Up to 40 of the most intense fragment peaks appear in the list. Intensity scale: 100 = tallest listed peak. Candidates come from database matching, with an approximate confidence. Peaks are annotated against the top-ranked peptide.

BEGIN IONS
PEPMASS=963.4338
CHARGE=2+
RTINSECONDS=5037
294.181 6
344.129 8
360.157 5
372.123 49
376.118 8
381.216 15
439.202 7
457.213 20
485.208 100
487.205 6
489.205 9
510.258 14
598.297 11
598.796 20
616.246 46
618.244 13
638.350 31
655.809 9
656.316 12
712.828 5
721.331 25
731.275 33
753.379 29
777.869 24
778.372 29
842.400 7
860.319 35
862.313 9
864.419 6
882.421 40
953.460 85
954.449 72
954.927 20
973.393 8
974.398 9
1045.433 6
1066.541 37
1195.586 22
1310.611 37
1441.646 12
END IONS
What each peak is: 294.181 is y2 +FK, 381.216 is y3 +S, 510.258 is y4 +E, 638.350 is y5 +K, 753.379 is y6 +D, 882.421 is y7 +E, 953.460 is y8 +A, 1066.541 is y9 +I, 1195.586 is y10 +E, 598.297 is y10^2, 1310.611 is y11 +D, 655.809 is y11^2, 1441.646 is y12 +M, 721.331 is y12^2, 777.869 is y13^2 +L, 842.400 is y14^2 +E, 372.123 is b3 +C(pyrocam)VE, 485.208 is b4 +L, 616.246 is b5 +M, 731.275 is b6 +D, 860.319 is b7 +E, 973.393 is b8 +I, 864.419 is y7-H2O, 344.129 is a3, 457.213 is a4, 360.157 is internal-LMD, 376.118 is internal-MDE, 489.205 is internal-ELMD, 656.316 is y11^2 iso1, 778.372 is y13^2 iso1, 974.398 is b8 iso1
Candidate: C(pyrocam)VELMDEIAEDKESFK [moderate, 75%]
Measured neutral mass: 1924.853 Da

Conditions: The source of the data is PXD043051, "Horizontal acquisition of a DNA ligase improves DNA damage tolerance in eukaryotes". Material from Adineta vaga was analysed. Experimental condition: material: whole animal soluble protein extract. The protease used was trypsin. MS used: timsTOF Pro.